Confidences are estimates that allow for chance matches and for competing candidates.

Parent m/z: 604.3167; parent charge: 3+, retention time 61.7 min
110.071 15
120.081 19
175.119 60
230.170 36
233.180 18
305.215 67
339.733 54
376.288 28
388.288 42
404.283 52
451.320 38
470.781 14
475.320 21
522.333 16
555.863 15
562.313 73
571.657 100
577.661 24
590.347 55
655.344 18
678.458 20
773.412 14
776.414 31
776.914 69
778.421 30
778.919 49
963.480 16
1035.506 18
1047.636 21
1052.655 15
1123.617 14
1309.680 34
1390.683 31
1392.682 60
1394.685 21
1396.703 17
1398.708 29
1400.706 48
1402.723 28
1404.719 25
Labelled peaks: {"175.119": "y_1", "678.458": "y_3", "339.733": "y_3++", "470.781": "y_5++", "404.283": "b_1", "475.320": "b_2", "590.347": "b_3", "1123.617": "y_7-H3PO4", "562.313": "y_7-H3PO4++", "1309.680": "y_9-H3PO4", "655.344": "y_9-H3PO4++", "773.412": "b_5-H3PO4", "1035.506": "b_7-H3PO4", "376.288": "a_1", "571.657": "prec-H3PO4+++", "120.081": "imm F", "305.215": "whole tag"}
Plausible peptides:
1) (tmtpro)-VADNS(ph)FDAK(tmtpro)R (prob. 99%)
Calculated mass: 1809.9272 Da | Intensity explained: 49% | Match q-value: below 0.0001 | Protein match: Nucleolar and coiled-body phosphoprotein 1 (NOLC1, Q14978) | Position in protein: 639-648 | Precursor neutral mass: 1809.928 Da

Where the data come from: Organism: Homo sapiens. The sample: material: cortical organoids. Digestion: trypsin. Fragmentation was carried out by HCD, with Orbitrap Fusion Lumos as the instrument.